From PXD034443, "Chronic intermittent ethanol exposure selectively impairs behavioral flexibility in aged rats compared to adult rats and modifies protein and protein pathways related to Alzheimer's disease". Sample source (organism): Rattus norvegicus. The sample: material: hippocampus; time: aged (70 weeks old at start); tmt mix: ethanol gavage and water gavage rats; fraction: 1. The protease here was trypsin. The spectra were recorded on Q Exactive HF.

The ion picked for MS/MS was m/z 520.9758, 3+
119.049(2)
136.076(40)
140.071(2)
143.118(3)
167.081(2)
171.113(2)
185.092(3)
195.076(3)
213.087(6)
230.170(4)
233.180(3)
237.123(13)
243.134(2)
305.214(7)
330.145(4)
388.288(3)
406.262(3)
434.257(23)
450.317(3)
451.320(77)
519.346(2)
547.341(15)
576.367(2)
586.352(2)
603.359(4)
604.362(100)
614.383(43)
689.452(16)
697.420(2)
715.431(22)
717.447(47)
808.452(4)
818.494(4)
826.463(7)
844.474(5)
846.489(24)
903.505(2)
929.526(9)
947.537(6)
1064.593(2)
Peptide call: (tmtpro)-ELGLETYK(tmtpro)
Estimated confidence: weak
Could also be: (tmtpro)-ELGIETYK(tmtpro) (weak)
Measured neutral mass: 1559.906 Da
Interpreted peaks, taking the likeliest candidate:
* 451.32 = y1
* 614.38 = y2
* 715.43 = y3
* 844.47 = y4
* 434.26 = b1
* 547.34 = b2
* 604.36 = b3
* 717.45 = b4
* 846.49 = b5
* 947.54 = b6
* 697.42 = y3-H2O
* 826.46 = y4-H2O
* 586.35 = b3-H2O
* 929.53 = b6-H2O
* 406.26 = a1
* 519.35 = a2
* 576.37 = a3
* 689.45 = a4
* 818.49 = a5
* 143.12 = LG-CO internal
* 171.11 = LG internal
* 243.13 = LE internal
* 136.08 = Y immonium
* 305.21 = tag ion